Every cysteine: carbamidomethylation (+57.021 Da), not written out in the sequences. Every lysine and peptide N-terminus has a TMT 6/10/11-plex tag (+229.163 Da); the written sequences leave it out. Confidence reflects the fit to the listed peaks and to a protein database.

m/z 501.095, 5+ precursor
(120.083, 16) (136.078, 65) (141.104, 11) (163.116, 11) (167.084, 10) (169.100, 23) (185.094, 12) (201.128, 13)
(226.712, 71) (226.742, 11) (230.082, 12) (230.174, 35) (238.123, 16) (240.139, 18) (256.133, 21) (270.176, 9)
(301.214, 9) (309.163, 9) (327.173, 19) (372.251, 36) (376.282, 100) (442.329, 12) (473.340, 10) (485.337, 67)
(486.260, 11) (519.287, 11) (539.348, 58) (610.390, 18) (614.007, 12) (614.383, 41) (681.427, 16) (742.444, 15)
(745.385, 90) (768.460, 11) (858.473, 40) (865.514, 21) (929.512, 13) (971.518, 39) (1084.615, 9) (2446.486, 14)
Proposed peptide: AALEQNDILISPAAPSAAYK
Chance of being right: 99%
Modified residues: only the fixed ones
Elemental formula: C107[13C]8H187N25[15N]2O34
Calculated monoisotopic mass: 2500.3943 Da
Explained intensity: 67%
Protein match: Glutamyl-tRNA(Gln) amidotransferase subunit A, chloroplastic/mitochondrial (GATA, Q9LI77)
Position in protein: 434-453
Observed mass: 2500.439 Da
Order not fixed by the main ion series: N6-D7, I8-A14
Marked peaks:
mz,ion
376.28,y1
539.35,y2
270.18,y2^2
610.39,y3
681.43,y4
768.46,y5
865.51,y6
301.21,b1
372.25,b2
485.34,b3
614.38,b4
742.44,b5
971.52,b7
141.10,PA-28 internal
167.08,SP-18 internal
169.10,PA internal
185.09,SP internal
201.13,IS internal
230.08,ND internal
238.12,SPA-18 internal
240.14,PAA internal
256.13,SPA internal
327.17,SPAA internal
136.08,imm Y
230.17,whole tag

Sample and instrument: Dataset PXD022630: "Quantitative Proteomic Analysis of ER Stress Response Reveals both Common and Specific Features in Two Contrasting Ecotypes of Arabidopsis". Sample species: Arabidopsis thaliana. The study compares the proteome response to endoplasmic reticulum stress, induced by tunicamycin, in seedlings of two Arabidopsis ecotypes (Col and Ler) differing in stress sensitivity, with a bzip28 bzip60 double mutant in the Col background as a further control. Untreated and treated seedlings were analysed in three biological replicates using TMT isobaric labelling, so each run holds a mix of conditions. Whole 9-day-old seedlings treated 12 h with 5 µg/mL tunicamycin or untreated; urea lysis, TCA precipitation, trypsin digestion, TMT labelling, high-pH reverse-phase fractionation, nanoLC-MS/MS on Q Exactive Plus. The sample: material: whole seedlings. Proteins were subjected to digestion with trypsin. Fragmented by HCD.